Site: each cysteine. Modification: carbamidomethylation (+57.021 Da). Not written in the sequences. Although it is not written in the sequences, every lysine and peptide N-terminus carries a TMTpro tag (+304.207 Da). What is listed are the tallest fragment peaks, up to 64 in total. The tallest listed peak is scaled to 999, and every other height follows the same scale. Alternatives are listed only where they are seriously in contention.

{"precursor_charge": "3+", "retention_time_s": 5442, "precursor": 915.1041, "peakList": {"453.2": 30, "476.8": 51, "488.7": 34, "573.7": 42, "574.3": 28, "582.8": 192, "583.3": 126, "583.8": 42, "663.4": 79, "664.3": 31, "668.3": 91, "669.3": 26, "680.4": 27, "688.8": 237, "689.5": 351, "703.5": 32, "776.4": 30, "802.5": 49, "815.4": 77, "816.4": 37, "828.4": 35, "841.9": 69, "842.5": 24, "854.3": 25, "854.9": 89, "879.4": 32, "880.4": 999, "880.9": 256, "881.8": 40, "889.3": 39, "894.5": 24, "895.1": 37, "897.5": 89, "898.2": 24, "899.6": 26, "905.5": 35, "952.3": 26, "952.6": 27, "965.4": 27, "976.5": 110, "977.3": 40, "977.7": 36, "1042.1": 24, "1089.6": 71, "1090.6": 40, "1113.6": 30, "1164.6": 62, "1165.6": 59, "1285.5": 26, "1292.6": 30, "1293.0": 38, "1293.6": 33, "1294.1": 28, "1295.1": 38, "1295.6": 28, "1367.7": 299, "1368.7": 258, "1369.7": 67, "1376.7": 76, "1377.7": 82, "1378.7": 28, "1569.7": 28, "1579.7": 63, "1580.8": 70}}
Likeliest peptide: GWDLEALYDPDPDHFGTTYAR, probability 0.99
PTMs: only the fixed ones | Formula: C119[13C]7H176N28[15N]2O39 | Calculated monoisotopic mass: 2742.2887 Da | Precursor error: +0.7 ppm | Explained intensity: 39% | Backbone bonds with an ion: 10 of 20 | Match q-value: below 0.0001 | From protein: Malonyl CoA-acyl carrier protein transacylase (KY5_7336, A0A291QLK1) | Protein positions: 6698-6718 | Order taken from the database: G1-D3, Y8-D9, P10-D11, P12-D13, G16-R21
Ion assignments: b9 at 1367.7, b9 M+1 at 1368.7, y12^2 at 688.8, y10^2 at 582.8, b6 at 976.5, y6 at 668.3, y12 M+1 at 1377.7, b3 at 663.4, y7 at 815.4, y12 at 1376.7, b7 at 1089.6, b11 M+1 at 1580.8, b11 at 1579.7, y10 at 1164.6, y8^2 at 476.8, b7 M+1 at 1090.6, y7 M+1 at 816.4, b5 at 905.5, b3 M+1 at 664.3, b4 at 776.4, y8 at 952.6, y6 M+1 at 669.3

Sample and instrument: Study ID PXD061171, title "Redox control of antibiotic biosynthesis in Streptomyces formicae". Sample organism: Streptomyces formicae. Sample details: material: whole-cell biomass; medium: SFM agar; time: 5 days growth. Digestion was done with trypsin. The fragmentation method was CID, and the measurements were made on Orbitrap Eclipse. Expect fragment mass errors of up to 0.5 m/z.